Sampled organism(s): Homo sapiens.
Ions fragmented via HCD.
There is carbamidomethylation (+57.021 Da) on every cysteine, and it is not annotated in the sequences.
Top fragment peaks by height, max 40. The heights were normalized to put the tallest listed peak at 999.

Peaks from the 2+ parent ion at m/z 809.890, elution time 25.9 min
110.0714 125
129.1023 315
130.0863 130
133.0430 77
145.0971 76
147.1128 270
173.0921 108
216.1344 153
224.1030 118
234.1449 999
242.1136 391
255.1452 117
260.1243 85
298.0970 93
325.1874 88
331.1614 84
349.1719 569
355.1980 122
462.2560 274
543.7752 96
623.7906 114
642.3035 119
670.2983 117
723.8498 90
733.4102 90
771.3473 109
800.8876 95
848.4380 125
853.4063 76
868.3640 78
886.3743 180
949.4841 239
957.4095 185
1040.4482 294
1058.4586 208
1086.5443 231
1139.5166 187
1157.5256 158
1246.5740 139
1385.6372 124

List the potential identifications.
ATSLCHTDATVIDSK - 99%

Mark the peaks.
110.0714  immonium H
129.1023  y1-18
130.0863  y1-17
133.0430  immonium C(cam)
145.0971  a2
147.1128  y1
173.0921  b2
216.1344  y2-18
234.1449  y2
242.1136  b3-18
260.1243  b3
298.0970  CH internal
331.1614  y3-18
349.1719  y3
355.1980  b4-18
462.2560  y4
543.7752  y10^2
623.7906  y11^2
642.3035  a6
670.2983  b6
723.8498  y13^2
733.4102  y7
771.3473  b7
800.8876  parent-18^2
848.4380  y8
868.3640  b8-18
886.3743  b8
949.4841  y9
957.4095  b9
1040.4482  b10-18
1058.4586  b10
1086.5443  y10
1139.5166  b11-18
1157.5256  b11
1246.5740  y11
1385.6372  b13